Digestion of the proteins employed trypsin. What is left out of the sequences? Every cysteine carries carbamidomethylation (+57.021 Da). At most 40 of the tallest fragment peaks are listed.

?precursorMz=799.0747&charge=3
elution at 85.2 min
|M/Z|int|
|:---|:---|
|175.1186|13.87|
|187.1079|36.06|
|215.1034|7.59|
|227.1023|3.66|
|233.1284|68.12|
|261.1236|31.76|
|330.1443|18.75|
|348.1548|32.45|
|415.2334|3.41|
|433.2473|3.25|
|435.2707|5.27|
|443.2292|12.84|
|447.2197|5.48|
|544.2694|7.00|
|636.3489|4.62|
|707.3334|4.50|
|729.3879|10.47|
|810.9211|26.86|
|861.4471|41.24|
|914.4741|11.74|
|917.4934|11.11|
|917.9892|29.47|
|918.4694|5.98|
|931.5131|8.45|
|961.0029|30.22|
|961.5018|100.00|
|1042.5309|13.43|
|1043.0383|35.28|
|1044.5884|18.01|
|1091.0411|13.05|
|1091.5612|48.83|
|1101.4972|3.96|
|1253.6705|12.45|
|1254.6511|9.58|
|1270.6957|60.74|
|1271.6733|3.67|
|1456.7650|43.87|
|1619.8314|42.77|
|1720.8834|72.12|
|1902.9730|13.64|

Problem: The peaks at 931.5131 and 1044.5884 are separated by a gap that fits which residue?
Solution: A gap of 113.0753 fits leucine or isoleucine (L/I), residue mass 113.0841.

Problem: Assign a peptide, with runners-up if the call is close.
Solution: DVPYSLTYWPEIPGRGEFIR
Assignment confidence: 99%

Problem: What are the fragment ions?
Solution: 175.1186 = y1, 435.2707 = y3, 931.5131 = y8, 1044.5884 = y9, 1270.6957 = y11, 1456.7650 = y12, 1619.8314 = y13, 1720.8834 = y14, 917.4934 = y15++, 961.0029 = y16++, 1042.5309 = y17++, 1091.0411 = y18++, 215.1034 = b2, 914.4741 = y8-NH3, 1253.6705 = y11-NH3, 1902.9730 = y16-H2O, 187.1079 = a2, 227.1023 = int PE, 233.1284 = int PY-CO, 261.1236 = int PY, 330.1443 = int PYS-H2O, 348.1548 = int PYS

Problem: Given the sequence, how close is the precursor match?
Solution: Computed m/z 799.0742, giving +0.6 ppm error.

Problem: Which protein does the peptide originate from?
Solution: Glutathione S-transferase (SMACR_12864, A0A8S8ZIX0), residues 84 to 103.

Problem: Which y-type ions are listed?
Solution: y1, y3, y8, y9, y11, y12, y13, y14, y15, y16, y17 and y18.

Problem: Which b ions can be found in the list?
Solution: b2.